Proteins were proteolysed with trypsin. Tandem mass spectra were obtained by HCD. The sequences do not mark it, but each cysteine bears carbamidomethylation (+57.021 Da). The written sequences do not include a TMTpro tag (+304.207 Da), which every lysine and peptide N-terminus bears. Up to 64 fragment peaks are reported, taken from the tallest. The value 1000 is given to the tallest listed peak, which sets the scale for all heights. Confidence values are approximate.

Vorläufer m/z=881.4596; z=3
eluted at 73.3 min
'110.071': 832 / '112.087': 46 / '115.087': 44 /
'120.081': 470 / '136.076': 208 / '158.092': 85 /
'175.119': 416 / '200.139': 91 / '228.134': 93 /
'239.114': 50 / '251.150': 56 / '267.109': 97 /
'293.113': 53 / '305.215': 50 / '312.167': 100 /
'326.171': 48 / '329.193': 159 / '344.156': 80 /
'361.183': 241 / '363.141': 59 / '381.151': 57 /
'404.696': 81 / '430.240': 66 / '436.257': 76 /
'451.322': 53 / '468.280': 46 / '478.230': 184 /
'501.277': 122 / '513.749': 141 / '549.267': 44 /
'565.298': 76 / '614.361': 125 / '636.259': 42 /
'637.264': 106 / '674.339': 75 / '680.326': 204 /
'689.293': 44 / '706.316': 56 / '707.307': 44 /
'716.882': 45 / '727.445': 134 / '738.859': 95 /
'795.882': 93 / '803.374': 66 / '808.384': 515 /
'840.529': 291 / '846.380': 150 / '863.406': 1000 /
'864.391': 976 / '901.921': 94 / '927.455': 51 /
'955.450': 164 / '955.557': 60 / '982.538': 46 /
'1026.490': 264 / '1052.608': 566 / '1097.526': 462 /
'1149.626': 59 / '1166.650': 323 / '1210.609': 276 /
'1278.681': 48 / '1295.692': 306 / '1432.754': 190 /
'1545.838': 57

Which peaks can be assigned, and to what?
imm H at 110.071, y10 at 1052.608, b4 at 808.384, imm F at 120.081, b7 at 1097.526, y1 at 175.119, y11 at 1166.650, y12 at 1295.692, y8 at 840.529, b8 at 1210.609, b6 at 1026.490, b3 at 680.326, y13 at 1432.754, b5 at 955.450, y3 at 329.193, y7 at 727.445, y6 at 614.361, y5 at 501.277, y3-NH3 at 312.167, internal HE at 267.109, b10^2 at 738.859, b13^2 at 901.921, b11^2 at 795.882, y1-NH3 at 158.092, b1 at 436.257, b2 at 565.298, b9^2 at 674.339, y4 at 430.240, y9 at 955.557, internal HEN-H2O at 363.141, y11-NH3 at 1149.626, y14 at 1545.838, internal HEN at 381.151, internal LH at 251.150, a5 at 927.455, cleaved tag at 305.215, internal HE-CO at 239.114, internal PDI at 326.171, imm R-NH3 at 112.087, y13^2 at 716.882

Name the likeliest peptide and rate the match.
- MEDQFAALHENPDIIIATPGR	near certain, 99%

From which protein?
ATP-dependent RNA helicase DDX54 (DDX54, Q8TDD1), residues 206 to 226.

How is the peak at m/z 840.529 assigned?
m/z 840.529 represents y8, namely the last 8 residues (IIIATPGR), charge 1+.

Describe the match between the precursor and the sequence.
Calculated m/z 881.4571 implies an error of +2.8 ppm.